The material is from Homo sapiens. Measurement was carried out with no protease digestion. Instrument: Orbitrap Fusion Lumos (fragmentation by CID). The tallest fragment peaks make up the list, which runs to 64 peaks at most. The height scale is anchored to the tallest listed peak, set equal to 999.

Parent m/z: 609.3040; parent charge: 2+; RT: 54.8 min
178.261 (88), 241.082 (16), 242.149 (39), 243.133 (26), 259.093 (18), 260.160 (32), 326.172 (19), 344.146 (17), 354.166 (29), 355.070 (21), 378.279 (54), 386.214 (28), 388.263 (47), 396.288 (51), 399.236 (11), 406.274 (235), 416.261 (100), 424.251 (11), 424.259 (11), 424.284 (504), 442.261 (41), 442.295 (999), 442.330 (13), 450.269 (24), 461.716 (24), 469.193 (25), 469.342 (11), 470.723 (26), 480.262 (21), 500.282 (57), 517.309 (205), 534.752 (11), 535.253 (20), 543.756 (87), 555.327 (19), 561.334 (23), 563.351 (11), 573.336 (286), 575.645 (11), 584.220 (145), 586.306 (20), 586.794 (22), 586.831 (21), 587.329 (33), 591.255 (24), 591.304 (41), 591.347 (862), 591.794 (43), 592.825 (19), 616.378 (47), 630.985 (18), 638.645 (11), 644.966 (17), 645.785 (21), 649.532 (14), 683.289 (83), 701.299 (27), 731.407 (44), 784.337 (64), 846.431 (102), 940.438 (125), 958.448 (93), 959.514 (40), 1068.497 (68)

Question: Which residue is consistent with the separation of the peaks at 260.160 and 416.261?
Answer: The gap amounts to 156.101; the matching residue is arginine (R) at residue mass 156.101.

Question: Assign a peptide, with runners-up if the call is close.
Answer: EEIDDVTRQL
Confidence in the match: 99%

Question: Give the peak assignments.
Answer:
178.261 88 ?
241.082 16 b2-H2O
242.149 39 y2-H2O
243.133 26 y2-NH3
259.093 18 b2
260.160 32 y2
326.172 19 ?
344.146 17 int. IDD
354.166 29 b3-H2O
355.070 21 ?
378.279 54 ?
386.214 28 int. TRQ
388.263 47 ?
396.288 51 ?
399.236 11 y3-NH3
406.274 235 ?
416.261 100 y3
424.251 11 ?
424.259 11 ?
424.284 504 ?
442.261 41 ?
442.295 999 ?
442.330 13 ?
450.269 24 ?
461.716 24 ?
469.193 25 b4-H2O
469.342 11 ?
470.723 26 b8-H2O(2+)
480.262 21 y8(2+)
500.282 57 y4-NH3
517.309 205 y4
534.752 11 b9-H2O(2+)
535.253 20 ?
543.756 87 b9(2+)
555.327 19 ?
561.334 23 ?
563.351 11 ?
573.336 286 ?
575.645 11 ?
584.220 145 b5-H2O
586.306 20 ?
586.794 22 ?
586.831 21 ?
587.329 33 ?
591.255 24 ?
591.304 41 ?
591.347 862 ?
591.794 43 ?
592.825 19 ?
616.378 47 y5
630.985 18 ?
638.645 11 ?
644.966 17 ?
645.785 21 ?
649.532 14 ?
683.289 83 b6-H2O
701.299 27 b6
731.407 44 y6
784.337 64 b7-H2O
846.431 102 y7
940.438 125 b8-H2O
958.448 93 b8
959.514 40 y8
1068.497 68 b9-H2O

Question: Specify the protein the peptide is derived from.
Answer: RNA-binding motif protein, X-linked 2 (RBMX2, Q9Y388), residues 122 to 131.

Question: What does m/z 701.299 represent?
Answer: That's b6 at m/z 701.299, in other words the first 6 residues (EEIDDV), charge 1+.

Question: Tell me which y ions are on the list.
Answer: y2, y3, y4, y5, y6, y7 and y8.